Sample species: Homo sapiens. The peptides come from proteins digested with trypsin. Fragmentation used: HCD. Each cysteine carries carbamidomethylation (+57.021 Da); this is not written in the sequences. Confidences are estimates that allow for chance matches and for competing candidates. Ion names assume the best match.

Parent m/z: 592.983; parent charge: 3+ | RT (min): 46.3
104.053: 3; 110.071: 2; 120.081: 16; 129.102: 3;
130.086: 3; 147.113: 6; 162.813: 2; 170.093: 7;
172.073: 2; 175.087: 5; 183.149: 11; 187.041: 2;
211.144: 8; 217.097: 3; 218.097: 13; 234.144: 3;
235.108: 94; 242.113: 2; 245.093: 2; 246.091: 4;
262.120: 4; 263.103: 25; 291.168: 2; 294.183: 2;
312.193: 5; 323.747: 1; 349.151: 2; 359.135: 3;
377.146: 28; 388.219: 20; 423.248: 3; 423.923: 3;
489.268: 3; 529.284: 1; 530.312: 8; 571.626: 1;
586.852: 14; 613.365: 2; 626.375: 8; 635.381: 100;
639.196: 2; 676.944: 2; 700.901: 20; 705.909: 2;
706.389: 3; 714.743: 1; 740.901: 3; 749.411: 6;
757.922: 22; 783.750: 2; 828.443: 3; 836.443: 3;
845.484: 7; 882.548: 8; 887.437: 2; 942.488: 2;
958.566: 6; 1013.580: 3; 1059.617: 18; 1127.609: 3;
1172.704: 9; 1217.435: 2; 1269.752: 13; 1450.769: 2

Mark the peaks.
635.38 (y12++); 235.11 (a2); 377.15 (b3); 263.10 (b2); 757.92 (y14++); 700.90 (y13++); 388.22 (y4); 1059.62 (y10); 120.08 (F immonium); 586.85 (y11++); 218.10 (internal-NM-CO); 1269.75 (y12); 183.15 (internal-PL-CO); 1172.70 (y11); 530.31 (y10++); 211.14 (internal-PL); 626.38 (y12-H2O++); 845.48 (y8); 749.41 (y14-NH3++); 958.57 (y9); 147.11 (y1); 312.19 (internal-PLT); 246.09 (internal-NM); 262.12 (internal-FN); 234.14 (y2); 129.10 (y1-H2O); 359.14 (b3-H2O); 104.05 (M immonium); 489.27 (y5); 130.09 (y1-NH3); 423.25 (y8++); 245.09 (b2-H2O); 294.18 (internal-PLT-H2O); 349.15 (a3); 291.17 (y3); 242.11 (internal-PGS)

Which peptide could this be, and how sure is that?
DFNMPLTISRITPGSK
Confidence: secure, 99%
Lower-ranked matches: -

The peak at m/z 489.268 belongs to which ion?
Identity of m/z 489.268: y5 - the last 5 residues (TPGSK), charge 1+.

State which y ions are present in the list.
y1, y2, y3, y4, y5, y8, y9, y10, y11, y12, y13 and y14.